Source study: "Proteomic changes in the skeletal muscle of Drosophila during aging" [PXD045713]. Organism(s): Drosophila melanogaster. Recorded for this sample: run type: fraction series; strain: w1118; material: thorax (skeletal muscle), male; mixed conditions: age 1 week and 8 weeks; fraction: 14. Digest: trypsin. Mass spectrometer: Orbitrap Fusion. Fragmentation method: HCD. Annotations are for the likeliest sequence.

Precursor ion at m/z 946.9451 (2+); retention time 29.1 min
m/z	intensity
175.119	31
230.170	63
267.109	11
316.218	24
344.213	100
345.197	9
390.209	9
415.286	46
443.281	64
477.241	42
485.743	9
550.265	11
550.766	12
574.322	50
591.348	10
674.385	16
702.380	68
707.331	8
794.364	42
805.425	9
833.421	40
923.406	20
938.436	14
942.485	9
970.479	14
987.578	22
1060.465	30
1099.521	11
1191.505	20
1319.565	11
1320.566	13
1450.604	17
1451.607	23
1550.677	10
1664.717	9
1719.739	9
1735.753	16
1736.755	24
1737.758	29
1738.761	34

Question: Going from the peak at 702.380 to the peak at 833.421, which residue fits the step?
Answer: Between the peaks lies a gap of 131.041, matching methionine (M), for which the residue mass is 131.040.

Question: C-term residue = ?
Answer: Arginine, R.

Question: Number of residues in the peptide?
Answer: The peptide is 14 residues long.

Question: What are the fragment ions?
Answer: 175.119 [y1]; 230.170 [whole tag]; 267.109 [int(HE)]; 316.218 [a1]; 344.213 [b1]; 390.209 [y3]; 415.286 [a2]; 443.281 [b2]; 477.241 [y4]; 550.265 [b7^2]; 550.766 [b7^2 M+1]; 574.322 [b3]; 674.385 [a4]; 702.380 [b4]; 707.331 [y6]; 794.364 [y7]; 805.425 [a5]; 833.421 [b5]; 923.406 [y8]; 938.436 [parent-17^2]; 942.485 [a6]; 970.479 [b6]; 1060.465 [y9]; 1099.521 [b7]; 1191.505 [y10]; 1319.565 [y11]; 1320.566 [y11 M+1]; 1450.604 [y12]; 1451.607 [y12 M+1]

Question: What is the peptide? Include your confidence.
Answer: (tmt)-NVMQMHESTESSQR, firm

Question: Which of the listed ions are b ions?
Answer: b1, b2, b3, b4, b5, b6 and b7.

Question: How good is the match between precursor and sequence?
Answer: The error is +2.0 ppm relative to the theoretical m/z of 946.9432.

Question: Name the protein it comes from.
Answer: Zormin, isoform J (zormin, M9PBJ1), residues 3133 to 3146; number of other genes with the same peptide: 1.

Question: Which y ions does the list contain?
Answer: y1, y3, y4, y6, y7, y8, y9, y10, y11 and y12.